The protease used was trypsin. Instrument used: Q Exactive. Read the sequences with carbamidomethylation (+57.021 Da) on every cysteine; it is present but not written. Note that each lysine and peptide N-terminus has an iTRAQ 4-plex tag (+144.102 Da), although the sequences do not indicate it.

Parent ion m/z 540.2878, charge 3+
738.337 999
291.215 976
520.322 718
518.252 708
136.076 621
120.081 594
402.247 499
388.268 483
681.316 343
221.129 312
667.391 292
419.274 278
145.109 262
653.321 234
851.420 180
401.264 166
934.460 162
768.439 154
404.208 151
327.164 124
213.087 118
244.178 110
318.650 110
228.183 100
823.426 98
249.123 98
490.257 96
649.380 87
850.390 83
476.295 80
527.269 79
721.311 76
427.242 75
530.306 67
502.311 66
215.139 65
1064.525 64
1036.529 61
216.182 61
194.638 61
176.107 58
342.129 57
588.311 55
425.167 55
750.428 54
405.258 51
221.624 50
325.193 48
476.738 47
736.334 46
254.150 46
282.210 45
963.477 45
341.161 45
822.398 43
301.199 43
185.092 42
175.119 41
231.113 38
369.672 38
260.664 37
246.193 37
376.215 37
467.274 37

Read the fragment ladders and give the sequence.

A precursor at m/z 540.2878 with charge 3+ means a neutral mass of 1617.842 Da.

y ladder, starting at 19.018 for water plus a proton, read from the C-terminus:
y1 291.215: +272.197 = K(+144.10)
y2 419.274: +128.059 = Q
y3 520.322: +101.048 = T
y4 667.391: +147.069 = F
y5 768.439: +101.048 = T
From the last y ion to the intact peptide (MH+): 850.41 = residues not identified by this step

Reading the b ions from the N-terminus, with a proton (1.007) as the start:
b1 244.178: +243.171 = V with the terminal +144.10
b2 404.208: +160.030 = C(+57.02)
b3 518.252: +114.044 = N
b4 681.316: +163.064 = Y
b5 738.337: +57.021 = G
b6 851.420: +113.083 = L/I

Assigned peptide VCNYGLTFTQK, theoretical mass 1617.843 Da. Note that the steps do not separate L from I.

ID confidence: near certain
Annotated peaks:
m/z 120.081: F immonium
m/z 136.076: Y immonium
m/z 145.109: cleaved tag
m/z 215.139: LT internal
m/z 216.182: a1
m/z 221.129: TF-CO internal
m/z 231.113: TF-H2O internal
m/z 244.178: b1
m/z 249.123: TF internal
m/z 260.664: y3(2+)
m/z 291.215: y1
m/z 325.193: y4-H2O(2+)
m/z 376.215: a2
m/z 401.264: y2-H2O
m/z 402.247: y2-NH3
m/z 404.208: b2
m/z 419.274: y2
m/z 490.257: a3
m/z 502.311: y3-H2O
m/z 518.252: b3
m/z 520.322: y3
m/z 649.380: y4-H2O
m/z 653.321: a4
m/z 667.391: y4
m/z 681.316: b4
m/z 721.311: b5-NH3
m/z 738.337: b5
m/z 750.428: y5-H2O
m/z 768.439: y5
m/z 823.426: a6
m/z 851.420: b6
m/z 934.460: b7-H2O